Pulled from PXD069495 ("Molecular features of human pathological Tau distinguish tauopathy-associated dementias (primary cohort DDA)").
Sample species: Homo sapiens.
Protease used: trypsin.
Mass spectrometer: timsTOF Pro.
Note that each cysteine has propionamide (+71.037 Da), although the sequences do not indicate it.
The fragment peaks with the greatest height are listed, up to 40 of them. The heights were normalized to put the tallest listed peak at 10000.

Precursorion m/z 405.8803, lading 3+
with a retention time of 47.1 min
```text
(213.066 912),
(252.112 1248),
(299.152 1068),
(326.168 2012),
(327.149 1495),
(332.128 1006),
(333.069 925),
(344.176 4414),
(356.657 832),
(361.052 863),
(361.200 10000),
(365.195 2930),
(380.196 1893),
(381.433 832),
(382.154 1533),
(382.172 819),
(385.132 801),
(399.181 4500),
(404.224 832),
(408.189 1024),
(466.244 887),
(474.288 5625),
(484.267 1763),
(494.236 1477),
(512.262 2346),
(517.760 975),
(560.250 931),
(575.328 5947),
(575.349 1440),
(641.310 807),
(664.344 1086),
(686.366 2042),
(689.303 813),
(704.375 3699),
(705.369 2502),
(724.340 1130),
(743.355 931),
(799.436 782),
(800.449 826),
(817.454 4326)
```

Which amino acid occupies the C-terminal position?
Arginine [R].

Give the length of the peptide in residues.
Peptide length = 9 residues.

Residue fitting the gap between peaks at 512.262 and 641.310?
A residue mass of 129.043, that of glutamate (E), matches the observed gap of 129.048.

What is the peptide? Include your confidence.
FNHLETIWR, 99%

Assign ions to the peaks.
361.200: y2
474.288: y3
575.328: y4
704.375: y5
817.454: y6
399.181: b3
512.262: b4
641.310: b5
344.176: y2-NH3
686.366: y5-H2O
799.436: y6-H2O
382.154: b3-NH3
724.340: b6-H2O
484.267: a4
252.112: internal NH
365.195: internal NHL
380.196: internal HLE
494.236: internal NHLE